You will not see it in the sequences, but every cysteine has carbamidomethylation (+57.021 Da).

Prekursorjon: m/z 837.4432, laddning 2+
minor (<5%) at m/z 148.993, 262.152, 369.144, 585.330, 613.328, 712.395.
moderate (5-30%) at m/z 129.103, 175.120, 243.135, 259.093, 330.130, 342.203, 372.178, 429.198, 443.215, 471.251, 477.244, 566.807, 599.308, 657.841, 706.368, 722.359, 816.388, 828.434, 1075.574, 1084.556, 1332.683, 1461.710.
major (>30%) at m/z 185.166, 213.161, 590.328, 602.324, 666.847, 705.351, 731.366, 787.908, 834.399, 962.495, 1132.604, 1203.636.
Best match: VLEEAGLKEDIGSASR
P(correct): 99%
Formula: C70H120N20O27
Cleavages seen: 13 of 15
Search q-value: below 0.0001
Neutral mass: 1672.872 Da
Identified fragments: y9 at 962.495 | y11 at 1132.604 | y6 at 590.328 | y8 at 834.399 | y14^2+ at 731.366 | y12 at 1203.636 | b2 at 213.161 | a2 at 185.166 | y7 at 705.351 | y12^2+ at 602.324 | y13^2+ at 666.847 | y15^2+ at 787.908 | precursor-H2O^2+ at 828.434 | y13 at 1332.683 | y10 at 1075.574 | y5 at 477.244 | b3 at 342.203 | y14-H2O^2+ at 722.359 | b10 at 1084.556 | b6 at 599.308 | int(LE) at 243.135 | y1 at 175.120 | int(EE) at 259.093 | int(EEA) at 330.130 | y11^2+ at 566.807 | y13-H2O^2+ at 657.841 | int(LEE) at 372.178 | b4 at 471.251 | int(LEEA) at 443.215 | y8-H2O at 816.388 | b7 at 712.395 | y2 at 262.152

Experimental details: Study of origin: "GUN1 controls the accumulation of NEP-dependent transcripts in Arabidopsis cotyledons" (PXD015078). Species: Arabidopsis thaliana. Recorded for this sample: strain: Col-0; genotype: wild type; material: seedlings (cotyledons); treatment: none (no lincomycin); time: 6 days after sowing; extract: soluble protein fraction. Digestion protease: trypsin. MS used: Q Exactive.